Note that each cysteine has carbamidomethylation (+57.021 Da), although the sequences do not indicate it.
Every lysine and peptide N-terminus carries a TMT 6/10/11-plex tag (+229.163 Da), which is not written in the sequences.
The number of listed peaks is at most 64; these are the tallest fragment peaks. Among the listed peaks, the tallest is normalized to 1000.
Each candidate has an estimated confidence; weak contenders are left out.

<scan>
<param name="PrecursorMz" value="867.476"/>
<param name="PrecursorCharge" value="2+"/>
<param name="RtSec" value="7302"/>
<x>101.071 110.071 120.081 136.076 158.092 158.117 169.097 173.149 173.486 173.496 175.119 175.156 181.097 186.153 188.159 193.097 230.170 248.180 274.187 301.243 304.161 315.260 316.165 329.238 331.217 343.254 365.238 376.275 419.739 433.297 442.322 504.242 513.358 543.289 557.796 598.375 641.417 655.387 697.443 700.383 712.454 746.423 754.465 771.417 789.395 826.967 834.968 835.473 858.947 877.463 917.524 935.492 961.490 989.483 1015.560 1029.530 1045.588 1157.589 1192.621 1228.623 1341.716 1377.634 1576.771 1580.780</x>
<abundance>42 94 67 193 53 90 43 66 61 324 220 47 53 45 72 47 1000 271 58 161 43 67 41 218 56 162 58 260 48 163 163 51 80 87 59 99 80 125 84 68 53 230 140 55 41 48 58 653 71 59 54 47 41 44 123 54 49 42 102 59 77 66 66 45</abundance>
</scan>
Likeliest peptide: VLAQATSDLVNAM[Oxidation]R (0.99)
Modifications: oxidation on M13 | Elemental formula: C70[13C]4H129N20[15N]O24S | Explained intensity: 44% | Cleavages seen: 7 of 13 | Observed mass: 1732.937 Da | Order taken from the database: T6-D8, L9-M13
Annotation: 230.170 -> cleaved tag | 835.473 -> precursor-CH4SO 2+ | 175.119 -> y1 | 329.238 -> b1 | 442.322 -> b2 | 301.243 -> a1 | 655.387 -> y6-CH4SO | 1015.560 -> b8 | 513.358 -> b3 | 641.417 -> b4 | 1341.716 -> y13-CH4SO | 1228.623 -> y12-CH4SO | 1029.530 -> y10-CH4SO | 712.454 -> b5 | 158.092 -> y1-NH3 | 101.071 -> Q immonium | 1157.589 -> y11-CH4SO

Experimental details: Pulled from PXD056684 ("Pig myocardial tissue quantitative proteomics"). Origin (species): Sus scrofa domesticus. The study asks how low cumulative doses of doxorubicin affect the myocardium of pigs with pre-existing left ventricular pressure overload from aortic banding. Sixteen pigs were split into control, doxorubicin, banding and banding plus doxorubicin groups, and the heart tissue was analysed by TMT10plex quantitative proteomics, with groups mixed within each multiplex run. Cleavage enzyme: trypsin. Instrument: Orbitrap Fusion; fragmentation: HCD.